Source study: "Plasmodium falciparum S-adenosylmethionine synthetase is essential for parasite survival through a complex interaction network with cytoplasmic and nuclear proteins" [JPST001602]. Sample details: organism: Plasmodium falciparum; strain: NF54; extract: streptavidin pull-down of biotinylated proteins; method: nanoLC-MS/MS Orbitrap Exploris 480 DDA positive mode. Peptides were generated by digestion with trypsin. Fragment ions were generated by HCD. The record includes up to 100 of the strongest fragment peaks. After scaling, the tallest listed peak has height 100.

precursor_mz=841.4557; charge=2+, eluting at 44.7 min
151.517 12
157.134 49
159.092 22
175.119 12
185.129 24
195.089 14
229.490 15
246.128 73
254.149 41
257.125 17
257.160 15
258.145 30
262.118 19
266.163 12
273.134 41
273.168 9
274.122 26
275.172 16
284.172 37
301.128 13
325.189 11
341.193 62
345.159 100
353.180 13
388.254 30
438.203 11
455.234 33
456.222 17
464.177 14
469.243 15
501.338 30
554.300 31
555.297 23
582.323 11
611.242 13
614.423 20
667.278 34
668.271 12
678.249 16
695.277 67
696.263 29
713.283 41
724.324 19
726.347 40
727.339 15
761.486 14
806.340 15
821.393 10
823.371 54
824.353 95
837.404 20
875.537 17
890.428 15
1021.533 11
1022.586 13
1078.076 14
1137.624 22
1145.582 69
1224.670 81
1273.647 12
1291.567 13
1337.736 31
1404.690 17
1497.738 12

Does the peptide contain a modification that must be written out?
Yes, this peptide has carbamidomethylation on C3.

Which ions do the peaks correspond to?
275.172  y2 +QK
388.254  y3 +I
501.338  y4 +L
614.423  y5 +L
761.486  y6 +F
875.537  y7 +N
1022.586  y8 +F
1137.624  y9 +D
1224.670  y10 +S
1337.736  y11 +I
185.129  b2 +AL
345.159  b3 +C[Carbamidomethyl]
257.160  y2-H2O
258.145  y2-NH3
157.134  a2
464.177  int(SDFN)

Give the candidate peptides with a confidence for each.
ALC[Carbamidomethyl]ISDFNFLLIQK
Assignment confidence: secure
Next best: none

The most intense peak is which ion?
Identity of m/z 345.159: b3 - the first 3 residues (ALC), charge 1+.

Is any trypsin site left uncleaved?
No.